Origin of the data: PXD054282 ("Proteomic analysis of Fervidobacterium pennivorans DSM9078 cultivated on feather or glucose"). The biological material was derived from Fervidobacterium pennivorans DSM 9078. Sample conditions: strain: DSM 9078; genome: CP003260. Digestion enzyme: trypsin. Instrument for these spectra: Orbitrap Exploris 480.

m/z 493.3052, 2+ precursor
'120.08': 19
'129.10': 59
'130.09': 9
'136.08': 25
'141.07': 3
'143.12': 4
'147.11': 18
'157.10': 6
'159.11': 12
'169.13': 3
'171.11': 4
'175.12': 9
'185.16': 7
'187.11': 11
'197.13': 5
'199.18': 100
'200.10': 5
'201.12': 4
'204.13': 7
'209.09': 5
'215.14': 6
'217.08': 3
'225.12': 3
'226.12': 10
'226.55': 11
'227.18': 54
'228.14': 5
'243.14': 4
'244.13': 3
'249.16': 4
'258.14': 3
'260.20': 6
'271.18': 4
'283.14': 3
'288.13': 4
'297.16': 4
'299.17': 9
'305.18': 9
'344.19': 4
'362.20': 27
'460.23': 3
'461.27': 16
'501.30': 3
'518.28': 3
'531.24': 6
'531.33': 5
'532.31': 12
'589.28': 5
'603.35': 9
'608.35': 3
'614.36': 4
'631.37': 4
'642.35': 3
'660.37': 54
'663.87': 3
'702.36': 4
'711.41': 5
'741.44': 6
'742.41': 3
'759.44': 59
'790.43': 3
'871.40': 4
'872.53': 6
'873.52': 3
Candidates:
1. LLVGAAVGTGK | 99%
PTMs: none
Elemental formula: C44H80N12O13
Calculated monoisotopic mass: 984.5968 Da
Precursor mass error: -0.9 ppm
Bonds covered: 9 of 10
Species: Fervidobacterium pennivorans
Measured neutral mass: 984.596 Da
Fragment matches: 199.18: a(2), 129.10: y(1)-H2O, 759.44: y(9), 227.18: b(2), 660.37: y(8), 362.20: y(4), 147.11: y(1), 461.27: y(5), 532.31: y(6), 187.11: y(2)-NH3, 130.09: y(1)-NH3, 299.17: int VGAA, 603.35: y(7), 305.18: y(3), 204.13: y(2), 157.10: int VG, 200.10: int GAA, 228.14: int VGA, 143.12: int AV-CO, 171.11: int AV, 344.19: y(4)-H2O, 742.41: y(9)-NH3, 258.14: y(6)-NH3 2+